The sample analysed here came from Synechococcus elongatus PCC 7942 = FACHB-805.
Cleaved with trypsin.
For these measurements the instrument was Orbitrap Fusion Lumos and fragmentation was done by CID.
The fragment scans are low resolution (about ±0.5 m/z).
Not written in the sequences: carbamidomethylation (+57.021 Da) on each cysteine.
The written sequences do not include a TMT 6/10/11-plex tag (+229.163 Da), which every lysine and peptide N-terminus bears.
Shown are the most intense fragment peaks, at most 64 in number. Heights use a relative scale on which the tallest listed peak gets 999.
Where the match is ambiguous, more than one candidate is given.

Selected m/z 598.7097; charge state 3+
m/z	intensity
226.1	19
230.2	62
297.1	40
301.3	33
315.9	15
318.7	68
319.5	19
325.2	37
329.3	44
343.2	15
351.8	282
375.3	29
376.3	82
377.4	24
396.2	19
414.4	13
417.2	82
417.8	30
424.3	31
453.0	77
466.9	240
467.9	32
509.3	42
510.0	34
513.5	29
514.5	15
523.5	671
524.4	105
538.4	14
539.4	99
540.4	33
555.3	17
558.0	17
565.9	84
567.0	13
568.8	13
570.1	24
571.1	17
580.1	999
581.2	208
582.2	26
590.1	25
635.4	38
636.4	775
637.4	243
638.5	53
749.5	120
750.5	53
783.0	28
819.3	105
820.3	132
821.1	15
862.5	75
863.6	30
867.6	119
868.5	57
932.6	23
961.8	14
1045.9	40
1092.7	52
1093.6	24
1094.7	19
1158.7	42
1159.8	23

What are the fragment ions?
376.3 -> y1; 539.4 -> y2; 636.4 -> y3; 749.5 -> y4; 375.3 -> y4²⁺; 862.5 -> y5; 1092.7 -> y7; 351.8 -> b2²⁺; 417.2 -> b3²⁺; 932.6 -> b4; 466.9 -> b4²⁺; 523.5 -> b5²⁺; 1158.7 -> b6; 580.1 -> b6²⁺; 377.4 -> y1 iso1; 540.4 -> y2 iso1; 637.4 -> y3 iso1; 750.5 -> y4 iso1; 863.6 -> y5 iso1; 1093.6 -> y7 iso1; 1159.8 -> b6 iso1

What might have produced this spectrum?
KDMVILPYK [very strong]

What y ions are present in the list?
y1, y2, y3, y4, y5 and y7.

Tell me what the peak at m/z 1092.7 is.
m/z 1092.7 = y7; the last 7 residues (MVILPYK), charge 1+.

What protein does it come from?
Glucose-6-phosphate isomerase (pgi, Q31LL0), residues 298 to 306.